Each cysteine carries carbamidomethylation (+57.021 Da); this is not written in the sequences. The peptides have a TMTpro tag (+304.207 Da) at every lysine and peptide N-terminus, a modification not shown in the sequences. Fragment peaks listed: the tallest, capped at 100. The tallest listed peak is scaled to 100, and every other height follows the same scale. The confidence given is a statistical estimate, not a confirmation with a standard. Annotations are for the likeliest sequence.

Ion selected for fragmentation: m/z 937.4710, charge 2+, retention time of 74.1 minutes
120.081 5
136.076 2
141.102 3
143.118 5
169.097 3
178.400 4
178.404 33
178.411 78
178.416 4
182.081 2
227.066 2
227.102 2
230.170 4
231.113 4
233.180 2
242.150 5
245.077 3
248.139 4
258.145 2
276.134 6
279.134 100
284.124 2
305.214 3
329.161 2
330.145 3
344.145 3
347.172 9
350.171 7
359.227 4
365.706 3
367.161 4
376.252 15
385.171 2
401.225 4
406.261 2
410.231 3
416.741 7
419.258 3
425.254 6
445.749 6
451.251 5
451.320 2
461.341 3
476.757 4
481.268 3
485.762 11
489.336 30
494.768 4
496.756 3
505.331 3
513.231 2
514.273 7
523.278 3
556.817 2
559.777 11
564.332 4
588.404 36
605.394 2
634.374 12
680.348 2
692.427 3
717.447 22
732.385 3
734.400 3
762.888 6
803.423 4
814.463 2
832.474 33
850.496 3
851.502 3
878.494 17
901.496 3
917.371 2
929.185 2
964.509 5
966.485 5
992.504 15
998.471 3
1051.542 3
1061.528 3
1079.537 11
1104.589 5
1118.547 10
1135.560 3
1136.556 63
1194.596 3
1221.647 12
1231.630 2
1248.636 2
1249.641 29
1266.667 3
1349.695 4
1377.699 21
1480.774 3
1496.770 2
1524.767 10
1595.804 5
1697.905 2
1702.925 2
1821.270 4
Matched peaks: y1+ (182.081); y2+ (279.134); y3+ (350.171); b1+ (376.252); b2+ (489.336); b3+ (588.404); b4+ (717.447); b5+ (832.474); b6+ (992.504); b7+ (1079.537); b8+ (1136.556); b9+ (1249.641); b10+ (1377.699); b11+ (1524.767); b12+ (1595.804); b5-H2O+ (814.463); b7-H2O+ (1061.528); b8-H2O+ (1118.547); b9-H2O+ (1231.630); a2+ (461.341); a6+ (964.509); a7+ (1051.542); a9+ (1221.647); a11+ (1496.770); int AP-CO (141.102); int AP (169.097); int ED-H2O (227.066); int IQ (242.150); int ED (245.077); int QF-CO (248.139); int SGI (258.145); int QF (276.134); int VED (344.145); int QFA (347.172); imm F (120.081); imm Y (136.076); whole tag (305.214)
Peptide matches:
1. AIVEDCSGIQFAPY (99%)
Precursor mass error: +1.2 ppm; Matched intensity: 58%; Bonds covered: 13 of 13; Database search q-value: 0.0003; Taxon: Homo sapiens; Specificity: one end was not made by the enzyme

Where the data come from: Origin (species): Homo sapiens. Recorded for this sample: strain: HCT116; material: cell lysate; extract: soluble fraction after 48-58 °C heat gradient; multiplexed treatments: water control, O-acetyl-ADP-ribose, ADP-ribose, nicotinamide, NAD, AMP (1 mM each). Cleaved with trypsin. Setup: Orbitrap Fusion Lumos, HCD.